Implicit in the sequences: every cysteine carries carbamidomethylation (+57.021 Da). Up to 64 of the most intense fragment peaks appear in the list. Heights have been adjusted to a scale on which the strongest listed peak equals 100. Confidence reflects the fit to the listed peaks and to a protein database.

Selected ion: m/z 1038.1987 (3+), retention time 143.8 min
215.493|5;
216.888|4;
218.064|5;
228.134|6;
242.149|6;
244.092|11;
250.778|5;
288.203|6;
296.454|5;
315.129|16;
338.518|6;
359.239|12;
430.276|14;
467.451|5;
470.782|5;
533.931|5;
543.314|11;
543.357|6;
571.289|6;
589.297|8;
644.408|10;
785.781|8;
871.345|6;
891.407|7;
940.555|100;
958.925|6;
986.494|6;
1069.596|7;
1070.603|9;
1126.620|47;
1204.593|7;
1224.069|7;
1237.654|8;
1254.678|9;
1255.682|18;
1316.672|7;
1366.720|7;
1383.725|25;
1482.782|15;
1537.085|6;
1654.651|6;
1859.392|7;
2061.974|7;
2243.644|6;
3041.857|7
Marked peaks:
m/z 288.203: y2 +LR
m/z 359.239: y3 +A
m/z 430.276: y4 +A
m/z 543.357: y5 +L
m/z 644.408: y6 +T
m/z 940.555: y9 +PAQ
m/z 470.782: y9^2+
m/z 1069.596: y10 +E
m/z 1126.620: y11 +G
m/z 1254.678: y12 +Q
m/z 1383.725: y13 +E
m/z 1482.782: y14 +V
m/z 589.297: b5
m/z 1316.672: b12
m/z 1237.654: y12-NH3
m/z 571.289: b5-H2O
m/z 986.494: b9-H2O
m/z 228.134: int IN
m/z 242.149: int LQ
m/z 244.092: int NE
m/z 315.129: int NEA
m/z 1070.603: y10 iso1
Match: EALQFSQSIQAINEAVEQGEPAQTLAALR (secure, 99%)
Modifications: none
Elemental formula: C134H218N38O47
Error: -3.0 ppm
Explained intensity: 69%
Bonds covered: 13 of 28
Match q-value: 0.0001
Organism: Sparus aurata
Measured neutral mass: 3111.574 Da
Stretches of unproven order: E1-F5, S6-I12, N13-A15, P21-Q23, L28-R29

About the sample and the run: Taxon: Sparus aurata. enzyme=trypsin. Measured on Q Exactive.